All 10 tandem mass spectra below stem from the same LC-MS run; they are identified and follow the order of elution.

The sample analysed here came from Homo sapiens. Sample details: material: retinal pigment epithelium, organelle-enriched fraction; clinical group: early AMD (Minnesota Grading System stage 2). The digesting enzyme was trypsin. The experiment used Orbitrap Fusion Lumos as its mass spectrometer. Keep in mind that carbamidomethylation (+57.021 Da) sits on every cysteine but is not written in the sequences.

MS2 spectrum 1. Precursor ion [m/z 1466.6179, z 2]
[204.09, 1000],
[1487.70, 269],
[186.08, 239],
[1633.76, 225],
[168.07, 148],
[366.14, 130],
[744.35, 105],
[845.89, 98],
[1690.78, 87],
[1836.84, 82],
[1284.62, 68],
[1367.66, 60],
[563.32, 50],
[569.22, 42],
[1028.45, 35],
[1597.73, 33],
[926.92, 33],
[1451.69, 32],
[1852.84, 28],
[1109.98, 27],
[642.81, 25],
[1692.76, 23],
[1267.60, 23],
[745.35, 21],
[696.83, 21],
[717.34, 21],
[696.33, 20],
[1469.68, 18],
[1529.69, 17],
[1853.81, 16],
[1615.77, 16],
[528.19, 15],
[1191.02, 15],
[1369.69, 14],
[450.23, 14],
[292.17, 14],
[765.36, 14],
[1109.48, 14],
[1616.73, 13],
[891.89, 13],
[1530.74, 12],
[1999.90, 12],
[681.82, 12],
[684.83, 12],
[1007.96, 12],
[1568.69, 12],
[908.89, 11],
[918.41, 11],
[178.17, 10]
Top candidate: YKN(HexNAc5Hex3Fuc1)NSDISSTR
Confidence: high, 90%
What each peak is: 450.23: y4, 563.32: y5, 765.36: y7, 292.17: b2, 168.07: HexNAc-2H2O, 186.08: HexNAc-H2O, 204.09: HexNAc, 366.14: HexHexNAc, 528.19: Hex2HexNAc, 642.81: Y0 2+, 744.35: Y1 2+, 845.89: Y2 2+, 926.92: Y3 2+, 1007.96: Y4 2+, 1284.62: Y0, 1487.70: Y1, 1633.76: Y1+Fuc, 1690.78: Y2, 1836.84: Y2+Fuc, 1852.84: Y3

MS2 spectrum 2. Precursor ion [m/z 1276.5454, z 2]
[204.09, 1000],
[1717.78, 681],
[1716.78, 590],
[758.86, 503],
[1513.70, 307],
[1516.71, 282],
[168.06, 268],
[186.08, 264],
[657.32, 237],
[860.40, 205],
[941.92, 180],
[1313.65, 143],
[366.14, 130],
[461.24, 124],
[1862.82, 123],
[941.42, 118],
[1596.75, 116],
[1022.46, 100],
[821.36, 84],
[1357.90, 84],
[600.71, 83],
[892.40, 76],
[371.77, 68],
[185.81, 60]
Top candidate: AEPPLN(HexNAc2Hex3Fuc1)ASASDQGEK
Confidence: high, 90%
What each peak is: 461.24: y4, 821.36: y8, 892.40: y9, 1313.65: y13, 657.32: y13 2+, 168.06: HexNAc-2H2O, 186.08: HexNAc-H2O, 204.09: HexNAc, 366.14: HexHexNAc, 1513.70: Y0, 1716.78: Y1, 1862.82: Y1+Fuc, 1717.78: Y1 isotope

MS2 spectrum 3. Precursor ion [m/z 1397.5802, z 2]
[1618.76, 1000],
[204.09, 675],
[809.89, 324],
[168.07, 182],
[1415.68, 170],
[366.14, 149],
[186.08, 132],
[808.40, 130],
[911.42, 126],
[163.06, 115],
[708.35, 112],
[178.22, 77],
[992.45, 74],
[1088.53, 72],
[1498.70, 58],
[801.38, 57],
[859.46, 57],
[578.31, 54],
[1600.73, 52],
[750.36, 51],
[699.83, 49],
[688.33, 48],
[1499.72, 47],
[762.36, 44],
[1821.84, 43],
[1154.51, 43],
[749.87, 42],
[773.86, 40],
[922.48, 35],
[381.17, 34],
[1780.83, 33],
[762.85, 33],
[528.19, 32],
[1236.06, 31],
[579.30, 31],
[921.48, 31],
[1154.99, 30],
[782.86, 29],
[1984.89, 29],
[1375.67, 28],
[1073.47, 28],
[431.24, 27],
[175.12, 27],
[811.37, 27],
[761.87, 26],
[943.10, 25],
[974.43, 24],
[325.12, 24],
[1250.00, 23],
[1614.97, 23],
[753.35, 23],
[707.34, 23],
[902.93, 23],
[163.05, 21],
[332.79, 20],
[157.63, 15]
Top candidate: WGHN(HexNAc2Hex6)ITEFQQR
Confidence: high, 90%
What each peak is: 175.12: y1, 431.24: y3, 578.31: y4, 707.34: y5, 808.40: y6, 921.48: y7, 381.17: b3, 168.07: HexNAc-2H2O, 186.08: HexNAc-H2O, 204.09: HexNAc, 366.14: HexHexNAc, 528.19: Hex2HexNAc, 708.35: Y0 2+, 809.89: Y1 2+, 911.42: Y2 2+, 992.45: Y3 2+, 1073.47: Y4 2+, 1154.51: Y5 2+, 1415.68: Y0, 1618.76: Y1, 1821.84: Y2, 922.48: y7 isotope

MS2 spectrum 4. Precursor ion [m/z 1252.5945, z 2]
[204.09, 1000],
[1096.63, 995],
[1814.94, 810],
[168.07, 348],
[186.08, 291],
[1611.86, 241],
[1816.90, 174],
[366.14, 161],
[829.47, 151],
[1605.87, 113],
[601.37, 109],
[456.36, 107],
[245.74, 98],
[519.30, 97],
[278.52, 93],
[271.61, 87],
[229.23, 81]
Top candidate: AN(HexNAc2Hex3)TTQPGIVEGGQVLK
Confidence: high, 90%
What each peak is: 601.37: y6, 829.47: y8, 1096.63: y11, 168.07: HexNAc-2H2O, 186.08: HexNAc-H2O, 204.09: HexNAc, 366.14: HexHexNAc, 1611.86: Y0, 1814.94: Y1

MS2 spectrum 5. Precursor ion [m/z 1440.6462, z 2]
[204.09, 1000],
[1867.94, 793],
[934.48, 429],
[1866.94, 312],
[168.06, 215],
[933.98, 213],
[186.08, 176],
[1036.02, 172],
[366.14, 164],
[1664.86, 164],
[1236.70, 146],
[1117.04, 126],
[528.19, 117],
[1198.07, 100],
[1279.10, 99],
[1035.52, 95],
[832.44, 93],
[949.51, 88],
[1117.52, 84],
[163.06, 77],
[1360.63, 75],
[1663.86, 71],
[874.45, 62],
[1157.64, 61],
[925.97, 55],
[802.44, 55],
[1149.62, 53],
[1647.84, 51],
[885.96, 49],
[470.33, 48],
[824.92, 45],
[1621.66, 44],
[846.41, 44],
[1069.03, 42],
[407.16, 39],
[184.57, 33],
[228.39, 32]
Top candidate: GELN(HexNAc2Hex5)TSIFSSRPIDK
Confidence: high, 90%
What each peak is: 802.44: y7, 949.51: y8, 1149.62: y10, 168.06: HexNAc-2H2O, 186.08: HexNAc-H2O, 204.09: HexNAc, 366.14: HexHexNAc, 528.19: Hex2HexNAc, 832.44: Y0 2+, 933.98: Y1 2+, 1035.52: Y2 2+, 1663.86: Y0, 1866.94: Y1, 934.48: Y1 2+ isotope, 1036.02: Y2 2+ isotope

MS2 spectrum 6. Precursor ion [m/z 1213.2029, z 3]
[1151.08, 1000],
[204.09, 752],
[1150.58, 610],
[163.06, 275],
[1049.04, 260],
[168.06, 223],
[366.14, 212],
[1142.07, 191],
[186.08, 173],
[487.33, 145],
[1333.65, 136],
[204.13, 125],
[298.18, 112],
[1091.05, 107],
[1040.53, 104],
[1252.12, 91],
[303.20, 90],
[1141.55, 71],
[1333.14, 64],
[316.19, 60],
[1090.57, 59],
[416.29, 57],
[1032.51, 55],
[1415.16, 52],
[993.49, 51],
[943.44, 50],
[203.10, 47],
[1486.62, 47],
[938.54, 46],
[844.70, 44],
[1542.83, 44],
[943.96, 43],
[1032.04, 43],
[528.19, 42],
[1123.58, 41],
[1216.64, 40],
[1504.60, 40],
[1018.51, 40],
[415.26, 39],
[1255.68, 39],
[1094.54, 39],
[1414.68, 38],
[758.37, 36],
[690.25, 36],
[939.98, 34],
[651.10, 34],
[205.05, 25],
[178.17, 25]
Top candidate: TTLVDNNTWNNSHIALVGK with an N-glycan of composition HexNAc2Hex7 (+1540.529 Da); the site is not settled
Confidence: high, 90%
What each peak is: 204.13: y2, 303.20: y3, 416.29: y4, 487.33: y5, 938.54: y9, 203.10: b2, 316.19: b3, 415.26: b4, 758.37: b7, 298.18: b3-H2O, 168.06: HexNAc-2H2O, 186.08: HexNAc-H2O, 204.09: HexNAc, 366.14: HexHexNAc, 528.19: Hex2HexNAc, 1049.04: Y0 2+, 1150.58: Y1 2+, 1252.12: Y2 2+, 1333.14: Y3 2+, 1151.08: Y1 2+ isotope, 1333.65: Y3 2+ isotope

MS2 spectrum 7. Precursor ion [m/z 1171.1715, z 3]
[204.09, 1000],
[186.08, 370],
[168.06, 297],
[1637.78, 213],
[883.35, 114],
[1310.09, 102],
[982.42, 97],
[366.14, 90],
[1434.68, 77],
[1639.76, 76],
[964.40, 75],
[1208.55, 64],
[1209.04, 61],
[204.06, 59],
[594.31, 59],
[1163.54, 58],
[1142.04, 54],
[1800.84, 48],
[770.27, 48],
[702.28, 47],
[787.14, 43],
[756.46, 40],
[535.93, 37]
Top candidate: MYSEGSDIVPQSN(HexNAc3Hex3)ETALHYFK
Confidence: high, 90%
What each peak is: 594.31: y4, 770.27: b7, 883.35: b8, 982.42: b9, 964.40: b9-H2O, 168.06: HexNAc-2H2O, 186.08: HexNAc-H2O, 204.09: HexNAc, 366.14: HexHexNAc, 1208.55: Y0 2+, 1310.09: Y1 2+

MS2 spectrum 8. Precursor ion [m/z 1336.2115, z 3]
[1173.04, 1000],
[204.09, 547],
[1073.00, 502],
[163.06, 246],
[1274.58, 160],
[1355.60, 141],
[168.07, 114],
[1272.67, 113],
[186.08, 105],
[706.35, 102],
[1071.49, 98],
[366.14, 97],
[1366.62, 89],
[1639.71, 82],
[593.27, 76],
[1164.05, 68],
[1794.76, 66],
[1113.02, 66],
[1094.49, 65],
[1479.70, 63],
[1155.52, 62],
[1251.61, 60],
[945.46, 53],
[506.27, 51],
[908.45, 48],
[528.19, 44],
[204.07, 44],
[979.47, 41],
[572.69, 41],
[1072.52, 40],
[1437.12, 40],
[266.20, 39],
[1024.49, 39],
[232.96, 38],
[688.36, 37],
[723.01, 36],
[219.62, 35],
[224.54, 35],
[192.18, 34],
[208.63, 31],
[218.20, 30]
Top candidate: AEPGTHLCIDVEDAMN(HexNAc2Hex9)ITR
Confidence: high, 90%
What each peak is: 593.27: b6, 706.35: b7, 979.47: b9, 1094.49: b10, 1639.71: b15, 168.07: HexNAc-2H2O, 186.08: HexNAc-H2O, 204.09: HexNAc, 366.14: HexHexNAc, 528.19: Hex2HexNAc, 1071.49: Y0 2+, 1173.04: Y1 2+, 1274.58: Y2 2+, 1355.60: Y3 2+

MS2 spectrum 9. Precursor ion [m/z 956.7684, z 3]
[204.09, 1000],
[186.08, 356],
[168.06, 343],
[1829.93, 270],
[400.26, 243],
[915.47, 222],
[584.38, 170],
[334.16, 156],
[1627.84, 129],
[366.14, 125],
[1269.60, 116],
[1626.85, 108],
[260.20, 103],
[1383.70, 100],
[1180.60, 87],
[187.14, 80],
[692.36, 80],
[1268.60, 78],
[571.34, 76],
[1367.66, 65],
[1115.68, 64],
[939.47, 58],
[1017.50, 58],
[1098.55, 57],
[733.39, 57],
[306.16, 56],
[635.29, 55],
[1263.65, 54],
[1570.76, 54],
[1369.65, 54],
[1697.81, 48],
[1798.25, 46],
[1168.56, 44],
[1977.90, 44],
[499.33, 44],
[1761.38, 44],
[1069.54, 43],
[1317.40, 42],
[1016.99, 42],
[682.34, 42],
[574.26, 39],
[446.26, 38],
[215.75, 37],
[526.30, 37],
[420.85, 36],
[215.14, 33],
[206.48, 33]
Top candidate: FWLPHNVTWADLK, glycosylated (about 1241 Da of glycan, composition uncertain)
Confidence: high, 90%
What each peak is: 260.20: y2, 446.26: y4, 733.39: y6, 1180.60: y10, 334.16: b2, 1367.66: b11, 306.16: a2, 168.06: HexNAc-2H2O, 186.08: HexNAc-H2O, 204.09: HexNAc, 366.14: HexHexNAc, 915.47: Y1 2+, 1626.85: Y0, 1829.93: Y1, 1627.84: Y0 isotope

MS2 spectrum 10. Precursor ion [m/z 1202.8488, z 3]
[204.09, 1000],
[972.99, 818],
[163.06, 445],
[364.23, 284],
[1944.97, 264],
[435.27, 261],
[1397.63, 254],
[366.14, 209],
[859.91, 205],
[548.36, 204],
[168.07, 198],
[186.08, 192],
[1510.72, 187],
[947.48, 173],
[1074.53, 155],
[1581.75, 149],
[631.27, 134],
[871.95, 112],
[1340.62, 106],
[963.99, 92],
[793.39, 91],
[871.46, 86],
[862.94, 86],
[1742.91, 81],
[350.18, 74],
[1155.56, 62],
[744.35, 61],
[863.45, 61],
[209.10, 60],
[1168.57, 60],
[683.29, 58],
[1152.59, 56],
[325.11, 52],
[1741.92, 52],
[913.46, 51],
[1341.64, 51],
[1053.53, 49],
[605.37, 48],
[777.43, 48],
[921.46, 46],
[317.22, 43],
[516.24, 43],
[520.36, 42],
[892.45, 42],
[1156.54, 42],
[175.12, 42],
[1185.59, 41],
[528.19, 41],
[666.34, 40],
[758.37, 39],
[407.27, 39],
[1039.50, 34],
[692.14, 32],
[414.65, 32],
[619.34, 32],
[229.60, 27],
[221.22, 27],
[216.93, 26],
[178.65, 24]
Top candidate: LLHALGGDDFLGMLN(HexNAc2Hex9)R
Confidence: high, 90%
What each peak is: 175.12: y1, 758.37: y14 2+, 364.23: b3, 435.27: b4, 548.36: b5, 605.37: b6, 777.43: b8, 892.45: b9, 1152.59: b11, 947.48: y8-H2O, 407.27: a4, 520.36: a5, 168.07: HexNAc-2H2O, 186.08: HexNAc-H2O, 204.09: HexNAc, 366.14: HexHexNAc, 528.19: Hex2HexNAc, 871.46: Y0 2+, 972.99: Y1 2+, 1074.53: Y2 2+, 1155.56: Y3 2+, 1741.92: Y0, 1944.97: Y1, 209.10: HA internal, 871.95: Y0 2+ isotope